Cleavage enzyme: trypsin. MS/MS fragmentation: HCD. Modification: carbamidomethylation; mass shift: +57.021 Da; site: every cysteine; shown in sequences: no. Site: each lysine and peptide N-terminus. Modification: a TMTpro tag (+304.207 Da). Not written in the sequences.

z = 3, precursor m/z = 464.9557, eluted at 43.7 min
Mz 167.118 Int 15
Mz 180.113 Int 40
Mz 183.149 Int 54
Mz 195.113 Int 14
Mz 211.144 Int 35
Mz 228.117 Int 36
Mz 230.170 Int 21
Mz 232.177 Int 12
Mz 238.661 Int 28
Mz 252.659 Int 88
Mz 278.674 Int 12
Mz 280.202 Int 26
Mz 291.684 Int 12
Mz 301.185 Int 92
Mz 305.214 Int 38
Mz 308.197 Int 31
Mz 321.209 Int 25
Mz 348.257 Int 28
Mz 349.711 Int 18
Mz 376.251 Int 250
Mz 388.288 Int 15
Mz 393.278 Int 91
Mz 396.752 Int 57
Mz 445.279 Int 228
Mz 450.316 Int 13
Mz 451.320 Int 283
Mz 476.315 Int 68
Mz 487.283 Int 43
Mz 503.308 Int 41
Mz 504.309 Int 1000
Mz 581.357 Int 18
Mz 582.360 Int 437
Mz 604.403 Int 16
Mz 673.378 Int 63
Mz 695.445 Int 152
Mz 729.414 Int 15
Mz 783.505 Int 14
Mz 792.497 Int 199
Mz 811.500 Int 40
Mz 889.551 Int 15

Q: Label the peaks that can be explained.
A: b2 504.31, y2 582.36, y1 451.32, b1 376.25, y5++ 445.28, y4 792.50, y3 695.45, a2 476.32, y4++ 396.75, int(PL-CO) 183.15, b2-NH3 487.28, b5 811.50, cleaved tag 305.21, int(PL) 211.14, int(PPL) 308.20, a1 348.26, int(PP-CO) 167.12, y5 889.55, int(PP) 195.11, a5 783.51, y2++ 291.68

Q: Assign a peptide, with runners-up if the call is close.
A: {"AQPPLMK": "secure, 99%"}

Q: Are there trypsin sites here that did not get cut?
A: No missed cleavages.